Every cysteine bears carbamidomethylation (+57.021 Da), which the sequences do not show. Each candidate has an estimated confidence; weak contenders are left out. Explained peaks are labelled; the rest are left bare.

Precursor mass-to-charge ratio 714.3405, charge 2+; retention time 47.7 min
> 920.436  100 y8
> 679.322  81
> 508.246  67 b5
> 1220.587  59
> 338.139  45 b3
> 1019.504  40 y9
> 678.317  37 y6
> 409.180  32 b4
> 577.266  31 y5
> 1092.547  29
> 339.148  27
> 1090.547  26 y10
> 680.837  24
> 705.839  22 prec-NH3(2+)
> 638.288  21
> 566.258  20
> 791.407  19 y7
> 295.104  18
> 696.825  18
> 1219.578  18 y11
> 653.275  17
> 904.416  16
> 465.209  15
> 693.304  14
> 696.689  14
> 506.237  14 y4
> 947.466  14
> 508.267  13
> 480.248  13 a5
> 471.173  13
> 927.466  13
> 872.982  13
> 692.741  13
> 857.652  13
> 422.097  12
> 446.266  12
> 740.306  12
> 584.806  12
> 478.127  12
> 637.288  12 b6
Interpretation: AHEAVELTAAEMR - 99%
Mods: none
Elemental formula: C59H98N18O21S
Precursor mass error: -14.7 ppm
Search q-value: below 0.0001
Observed mass: 1426.666 Da
Residues the ladder does not order: A1-H2, A10-R13

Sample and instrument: Recorded for this sample: organism: Macaca fascicularis; material: sperm. The peptides come from proteins digested with trypsin. These spectra were measured on timsTOF Pro.